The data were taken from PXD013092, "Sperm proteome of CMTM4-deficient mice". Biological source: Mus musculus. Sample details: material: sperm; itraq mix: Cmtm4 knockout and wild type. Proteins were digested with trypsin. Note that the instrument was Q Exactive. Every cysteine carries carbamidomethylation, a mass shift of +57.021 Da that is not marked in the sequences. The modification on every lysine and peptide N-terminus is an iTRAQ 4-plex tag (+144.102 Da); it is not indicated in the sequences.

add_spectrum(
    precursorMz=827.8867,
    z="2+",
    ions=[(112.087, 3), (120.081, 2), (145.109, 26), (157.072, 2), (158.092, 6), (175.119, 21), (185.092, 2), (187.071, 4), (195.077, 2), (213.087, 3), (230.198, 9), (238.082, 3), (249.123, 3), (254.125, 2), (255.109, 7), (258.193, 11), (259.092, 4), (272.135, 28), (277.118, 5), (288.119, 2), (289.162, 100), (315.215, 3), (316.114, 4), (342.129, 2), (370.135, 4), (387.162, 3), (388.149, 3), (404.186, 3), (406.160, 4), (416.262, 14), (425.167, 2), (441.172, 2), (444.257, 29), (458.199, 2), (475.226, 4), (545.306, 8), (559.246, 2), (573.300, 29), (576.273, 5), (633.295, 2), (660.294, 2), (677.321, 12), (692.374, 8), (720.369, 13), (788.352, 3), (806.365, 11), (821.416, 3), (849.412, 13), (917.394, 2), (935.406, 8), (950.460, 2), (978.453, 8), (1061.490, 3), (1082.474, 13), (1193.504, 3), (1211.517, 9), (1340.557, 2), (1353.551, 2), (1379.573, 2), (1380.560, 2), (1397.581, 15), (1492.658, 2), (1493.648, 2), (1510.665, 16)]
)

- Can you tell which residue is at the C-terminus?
  That is arginine (R).

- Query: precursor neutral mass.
  1653.759 Da, the result of (m/z minus 1.00728) times 2.

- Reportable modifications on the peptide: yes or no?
  The answer is no.

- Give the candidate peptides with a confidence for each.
  #1 LGEEFEETTADNR [secure]

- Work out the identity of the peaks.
  175.119 y1
289.162 y2
404.186 y3
475.226 y4
576.273 y5
677.321 y6
806.365 y7
935.406 y8
1082.474 y9
1211.517 y10
1340.557 y11
1397.581 y12
258.193 b1
315.215 b2
444.257 b3
573.300 b4
720.369 b5
849.412 b6
978.453 b7
158.092 y1-NH3
272.135 y2-NH3
387.162 y3-NH3
458.199 y4-NH3
559.246 y5-NH3
660.294 y6-NH3
788.352 y7-H2O
917.394 y8-H2O
1193.504 y10-H2O
1379.573 y12-H2O
1380.560 y12-NH3
1061.490 b8-H2O
230.198 a1
416.262 a3
545.306 a4
692.374 a5
821.416 a6
950.460 a7
187.071 internal GE
249.123 internal EF-CO
259.092 internal EE
277.118 internal EF
288.119 internal TAD
316.114 internal GEE
388.149 internal EEF-H2O
406.160 internal EEF
112.087 imm(R-NH3)
120.081 imm(F)
145.109 cleaved tag

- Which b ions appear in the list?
  b1, b2, b3, b4, b5, b6 and b7.

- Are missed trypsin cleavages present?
  No, none.

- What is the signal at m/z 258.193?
  Ion: b1. m/z: 258.193. Corresponds to the first residue (L), charge 1+.

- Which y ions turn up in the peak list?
  y1, y2, y3, y4, y5, y6, y7, y8, y9, y10, y11 and y12.